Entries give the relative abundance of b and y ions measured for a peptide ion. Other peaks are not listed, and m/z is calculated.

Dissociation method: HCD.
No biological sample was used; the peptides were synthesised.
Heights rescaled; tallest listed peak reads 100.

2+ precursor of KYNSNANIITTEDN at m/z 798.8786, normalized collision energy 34
[133.0608,75][y1]  [248.0877,99][y2]  [292.1656,4][b2]  [377.1303,26][y3]
[396.6854,16][b7++]  [406.2085,10][b3]  [453.2274,18][b8++]  [478.1780,23][y4]
[493.2405,5][b4]  [509.7694,1][b9++]  [560.2933,9][b10++]  [579.2256,21][y5]
[607.2834,9][b5]  [678.3206,22][b6]  [692.3098,8][y6]  [792.3635,69][b7]
[905.4476,100][b8]  [1018.5316,37][b9]  [1119.5793,9][b10]  [1220.6270,2][b11]
[1349.6696,1][b12]

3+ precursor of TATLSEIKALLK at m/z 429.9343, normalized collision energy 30
[147.1128,28][y1]  [173.0921,58][b2]  [187.1441,100][y3++]  [260.1969,13][y2]
[274.1397,6][b3]  [286.7101,3][y5++]  [343.2522,11][y6++]  [373.2809,6][y3]
[407.7735,3][y7++]  [444.3181,23][y4]  [451.2895,58][y8++]  [507.8315,31][y9++]
[558.3553,59][y10++]  [572.4130,21][y5]  [685.4971,18][y6]  [814.5397,14][y7]
[901.5717,73][y8]  [1014.6558,6][y9]

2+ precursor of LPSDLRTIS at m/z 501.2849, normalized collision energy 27
[106.0499,1][y1]  [211.1441,6][b2]  [392.2216,10][b7++]  [413.2031,2][b4]
[444.7429,100][y8++]  [448.7636,4][b8++]  [476.2827,2][y4]  [589.3668,9][y5]
[704.3937,8][y6]  [783.4359,3][b7]  [791.4258,36][y7]  [888.4785,22][y8]

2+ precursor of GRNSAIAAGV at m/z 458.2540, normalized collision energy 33
[118.0863,45][y1]  [175.1077,92][y2]  [214.1299,3][b2]  [243.6246,3][b5++]
[246.1448,15][y3]  [300.1666,3][b6++]  [317.1819,4][y4]  [328.1728,2][b3]
[335.6852,4][b7++]  [415.2048,4][b4]  [486.2419,37][b5]  [599.3260,56][b6]
[670.3631,100][b7]  [741.4002,54][b8]  [798.4217,46][b9]

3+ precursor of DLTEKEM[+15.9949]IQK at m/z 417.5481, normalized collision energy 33
[138.0893,19][y2++]  [147.1128,92][y1]  [229.1183,62][b2]  [275.1714,35][y2]
[388.2554,22][y3]  [396.7178,70][y6++]  [461.2391,27][y7++]  [511.7630,100][y8++]
[535.2908,30][y4]  [664.3334,69][y5]  [792.4284,76][y6]  [921.4710,10][y7]

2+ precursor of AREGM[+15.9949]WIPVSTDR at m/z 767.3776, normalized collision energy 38
[175.1190,100][y1]  [228.1455,11][b2]  [290.1459,5][y2]  [357.1881,4][b3]
[374.1658,10][b6++]  [391.1936,4][y3]  [478.2256,10][y4]  [577.2940,4][y5]
[674.3468,80][y6]  [747.3243,8][b6]  [787.4308,18][y7]  [860.4083,8][b7]
[973.5101,16][y8]  [1056.5295,7][b9]  [1244.6093,3][b11]